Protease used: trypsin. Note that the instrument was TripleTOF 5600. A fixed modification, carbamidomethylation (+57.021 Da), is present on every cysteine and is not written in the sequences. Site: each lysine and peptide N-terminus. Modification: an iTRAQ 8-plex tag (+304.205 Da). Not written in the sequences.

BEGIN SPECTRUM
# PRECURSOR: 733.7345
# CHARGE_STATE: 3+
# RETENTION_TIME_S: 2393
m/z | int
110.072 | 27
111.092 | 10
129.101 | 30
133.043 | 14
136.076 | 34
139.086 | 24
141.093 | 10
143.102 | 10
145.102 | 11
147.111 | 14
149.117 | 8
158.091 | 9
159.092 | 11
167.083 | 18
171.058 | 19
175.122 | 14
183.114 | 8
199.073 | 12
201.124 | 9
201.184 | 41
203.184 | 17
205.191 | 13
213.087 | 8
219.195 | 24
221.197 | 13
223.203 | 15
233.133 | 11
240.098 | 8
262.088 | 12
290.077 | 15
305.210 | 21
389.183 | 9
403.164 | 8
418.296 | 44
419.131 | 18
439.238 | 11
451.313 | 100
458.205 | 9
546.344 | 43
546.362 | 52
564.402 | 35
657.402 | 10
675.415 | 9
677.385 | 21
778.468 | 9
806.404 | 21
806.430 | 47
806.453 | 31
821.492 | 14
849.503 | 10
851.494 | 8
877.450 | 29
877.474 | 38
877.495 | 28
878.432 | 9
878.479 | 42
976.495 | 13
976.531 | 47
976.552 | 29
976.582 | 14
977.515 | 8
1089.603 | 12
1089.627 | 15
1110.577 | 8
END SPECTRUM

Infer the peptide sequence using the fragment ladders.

From precursor m/z 733.7345 and charge 3+, the neutral mass comes to 2198.182 Da.

y series, read from the C-terminus, beginning at water plus a proton (19.018):
y1 451.313: +432.295 = K(+304.21)
y2 564.402: +113.089 = L/I
y4 821.492: +257.090 = a gap, perhaps C(+57.02) + P, or E + Q
y6 1110.577: +289.085 = a gap, perhaps C(+57.02) + E
From the last y ion to the intact peptide (MH+): 1088.61 = residues not identified by this step

Series: b; read from: N-terminus; start: a proton (1.007):
b1 418.296: +417.289 = L/I with the terminal +304.21
b2 546.362: +128.066 = Q
b3 677.385: +131.023 = M
b4 806.430: +129.045 = E
b5 877.474: +71.044 = A
b6 976.552: +99.078 = V
b7 1089.627: +113.075 = L/I

Combined: LQMEAVL[289.085 Da][257.090 Da]LK. These steps give only the mass of each gap. Leu and Ile weigh the same, so both are written L.

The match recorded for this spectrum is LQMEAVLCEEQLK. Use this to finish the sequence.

The gap of 289.085 is C(+57.02)E, calculated 289.073.
The gap of 257.090 is EQ, calculated 257.101.
Peptide mass: 2198.190 Da (calculated).

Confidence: 99%
Identified fragments: 133.04: immonium C(cam), 305.21: tag ion, 403.16: int LCE, 418.30: b1, 451.31: y1, 546.36: b2, 564.40: y2, 677.39: b3, 806.43: b4, 821.49: y4, 877.47: b5, 878.48: b5 isotope, 976.55: b6, 1089.63: b7, 1110.58: y6